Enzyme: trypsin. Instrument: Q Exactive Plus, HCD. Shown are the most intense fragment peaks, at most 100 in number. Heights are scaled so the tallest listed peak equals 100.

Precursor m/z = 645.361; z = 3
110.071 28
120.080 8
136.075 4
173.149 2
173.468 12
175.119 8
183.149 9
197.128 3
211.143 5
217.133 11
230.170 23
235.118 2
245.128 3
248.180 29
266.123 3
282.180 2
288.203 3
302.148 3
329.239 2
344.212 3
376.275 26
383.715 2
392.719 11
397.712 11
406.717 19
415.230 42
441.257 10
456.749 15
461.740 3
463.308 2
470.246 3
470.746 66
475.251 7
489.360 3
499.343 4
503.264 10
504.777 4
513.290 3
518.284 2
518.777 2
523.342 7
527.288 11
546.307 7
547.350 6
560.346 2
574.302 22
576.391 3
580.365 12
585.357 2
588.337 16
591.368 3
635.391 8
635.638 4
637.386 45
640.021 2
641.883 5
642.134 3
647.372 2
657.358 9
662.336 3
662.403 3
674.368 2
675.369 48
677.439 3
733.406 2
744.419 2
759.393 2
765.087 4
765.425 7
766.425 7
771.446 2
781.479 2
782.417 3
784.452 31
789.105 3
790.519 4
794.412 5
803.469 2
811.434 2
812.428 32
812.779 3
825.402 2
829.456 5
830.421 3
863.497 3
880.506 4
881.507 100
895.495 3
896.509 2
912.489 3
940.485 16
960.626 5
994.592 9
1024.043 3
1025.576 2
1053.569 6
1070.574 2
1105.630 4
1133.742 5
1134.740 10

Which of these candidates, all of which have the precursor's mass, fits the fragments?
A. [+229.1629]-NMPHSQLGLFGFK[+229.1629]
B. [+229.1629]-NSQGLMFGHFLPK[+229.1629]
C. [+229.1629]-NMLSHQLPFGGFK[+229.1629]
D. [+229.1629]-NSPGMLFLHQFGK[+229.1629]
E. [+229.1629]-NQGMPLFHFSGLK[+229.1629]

Option C, [+229.1629]-NMLSHQLPFGGFK[+229.1629]. Matched b and y ions per candidate: 5 for A, 2 for B, 18 for C, 5 for D and 3 for E.

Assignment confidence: 0.99
Peak annotations: imm. H 110.071, imm. F 120.080, internal-LP-CO 183.149, internal-LP 211.143, internal-PF-CO 217.133, intact tag 230.170, internal-PF 245.128, internal-HQ 266.123, internal-PFG 302.148, b1 344.212, y1 376.275, b5-H2O 2+ 397.712, b5 2+ 406.717, internal-LPFG 415.230, y6 2+ 441.257, b6-H2O 2+ 461.740, b6 2+ 470.746, b2 475.251, b7-H2O 2+ 518.284, b7-NH3 2+ 518.777, y2 523.342, b7 2+ 527.288, a3 560.346, y3 580.365, b3 588.337, y4 637.386, a4 647.372, b4-H2O 657.358, b4 675.369, y5 784.452, b5-H2O 794.412, b5 812.428, y6 881.507, a6 912.489, b6 940.485, y7 994.592, a7 1025.576, b7 1053.569, y8-NH3 1105.630